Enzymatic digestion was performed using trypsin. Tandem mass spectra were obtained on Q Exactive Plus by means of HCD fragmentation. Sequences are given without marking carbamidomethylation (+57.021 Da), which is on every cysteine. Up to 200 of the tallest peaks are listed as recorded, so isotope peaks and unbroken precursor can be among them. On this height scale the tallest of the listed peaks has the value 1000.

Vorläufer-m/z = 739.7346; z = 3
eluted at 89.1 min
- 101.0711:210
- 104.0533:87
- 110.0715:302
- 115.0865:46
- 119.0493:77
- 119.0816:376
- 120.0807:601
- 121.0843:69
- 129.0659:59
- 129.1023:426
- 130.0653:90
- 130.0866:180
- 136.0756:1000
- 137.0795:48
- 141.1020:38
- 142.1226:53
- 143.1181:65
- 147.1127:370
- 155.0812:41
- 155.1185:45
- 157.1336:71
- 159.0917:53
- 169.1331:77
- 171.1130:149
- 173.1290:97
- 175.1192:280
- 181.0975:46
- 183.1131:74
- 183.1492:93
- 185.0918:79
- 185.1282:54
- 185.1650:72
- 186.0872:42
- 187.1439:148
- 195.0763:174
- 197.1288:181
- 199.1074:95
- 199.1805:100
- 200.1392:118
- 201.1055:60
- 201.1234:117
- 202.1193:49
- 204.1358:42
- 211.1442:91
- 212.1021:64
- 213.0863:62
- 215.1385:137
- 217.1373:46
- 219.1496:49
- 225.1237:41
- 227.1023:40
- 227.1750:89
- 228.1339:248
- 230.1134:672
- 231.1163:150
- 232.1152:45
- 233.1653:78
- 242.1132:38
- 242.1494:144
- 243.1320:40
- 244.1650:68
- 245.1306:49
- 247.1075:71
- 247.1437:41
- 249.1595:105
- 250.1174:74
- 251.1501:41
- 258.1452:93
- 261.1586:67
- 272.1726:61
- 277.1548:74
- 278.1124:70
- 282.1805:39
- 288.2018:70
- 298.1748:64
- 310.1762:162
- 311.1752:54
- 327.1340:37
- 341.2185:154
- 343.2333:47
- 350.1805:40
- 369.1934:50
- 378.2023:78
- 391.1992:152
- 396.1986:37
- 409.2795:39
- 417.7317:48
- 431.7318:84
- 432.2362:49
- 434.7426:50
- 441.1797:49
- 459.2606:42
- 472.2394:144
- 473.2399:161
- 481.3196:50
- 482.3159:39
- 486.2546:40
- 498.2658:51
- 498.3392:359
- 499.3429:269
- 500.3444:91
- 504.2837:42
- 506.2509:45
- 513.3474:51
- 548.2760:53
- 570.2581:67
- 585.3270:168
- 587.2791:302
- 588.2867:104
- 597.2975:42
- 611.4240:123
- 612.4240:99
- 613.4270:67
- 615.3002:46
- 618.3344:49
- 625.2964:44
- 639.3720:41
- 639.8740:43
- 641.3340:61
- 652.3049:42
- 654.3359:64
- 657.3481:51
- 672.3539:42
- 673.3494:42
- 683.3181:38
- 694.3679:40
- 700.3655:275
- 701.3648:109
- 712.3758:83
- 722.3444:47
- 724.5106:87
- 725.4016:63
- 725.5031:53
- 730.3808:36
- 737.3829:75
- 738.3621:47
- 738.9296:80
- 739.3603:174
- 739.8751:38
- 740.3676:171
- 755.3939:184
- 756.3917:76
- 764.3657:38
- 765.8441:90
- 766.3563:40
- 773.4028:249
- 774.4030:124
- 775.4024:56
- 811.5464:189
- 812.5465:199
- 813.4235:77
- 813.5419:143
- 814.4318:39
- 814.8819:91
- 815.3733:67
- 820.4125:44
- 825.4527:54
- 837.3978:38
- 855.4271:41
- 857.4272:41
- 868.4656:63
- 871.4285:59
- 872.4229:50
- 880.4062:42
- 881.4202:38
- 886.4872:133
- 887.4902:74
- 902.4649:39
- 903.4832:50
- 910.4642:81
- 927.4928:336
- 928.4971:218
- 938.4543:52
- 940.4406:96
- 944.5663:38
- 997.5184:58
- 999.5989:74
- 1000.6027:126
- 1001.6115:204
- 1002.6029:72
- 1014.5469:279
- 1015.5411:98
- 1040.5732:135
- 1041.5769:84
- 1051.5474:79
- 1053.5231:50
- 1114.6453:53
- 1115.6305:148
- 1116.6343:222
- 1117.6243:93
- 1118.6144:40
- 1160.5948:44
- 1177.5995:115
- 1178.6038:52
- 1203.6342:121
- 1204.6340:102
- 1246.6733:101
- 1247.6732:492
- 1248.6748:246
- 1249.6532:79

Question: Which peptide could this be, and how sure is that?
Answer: KEDVISTLQYLNLINYYK
Probability: 0.99

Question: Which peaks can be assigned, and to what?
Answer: 101.0711 = imm(Q), 129.1023 = y_1-H2O, 130.0866 = y_1-NH3, 136.0756 = imm(Y), 137.0795 = imm(Y) 13C, 147.1127 = y_1, 258.1452 = b_2, 310.1762 = y_2, 341.2185 = internal LNL, 378.2023 = b_7-H2O 2+, 391.1992 = internal YLN, 434.7426 = b_8-H2O 2+, 441.1797 = internal NYY, 472.2394 = b_4, 473.2399 = y_3, 504.2837 = internal YLNL, 570.2581 = y_4-NH3, 585.3270 = b_5, 587.2791 = y_4, 588.2867 = y_4 13C, 672.3539 = b_6, 700.3655 = y_5, 701.3648 = y_5 13C, 755.3939 = b_7-H2O, 756.3917 = b_7-H2O 13C, 773.4028 = b_7, 774.4030 = b_7 13C, 775.4024 = b_7 13C2, 886.4872 = b_8, 887.4902 = b_8 13C, 910.4642 = y_7-NH3, 927.4928 = y_7, 928.4971 = y_7 13C, 997.5184 = b_9-NH3, 1014.5469 = b_9, 1040.5732 = y_8, 1041.5769 = y_8 13C, 1177.5995 = b_10, 1178.6038 = b_10 13C, 1203.6342 = y_9, 1204.6340 = y_9 13C

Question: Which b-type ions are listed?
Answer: b2, b4, b5, b6, b7, b8, b9 and b10.

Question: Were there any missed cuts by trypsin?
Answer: Yes, 1; the enzyme did not cut after K1.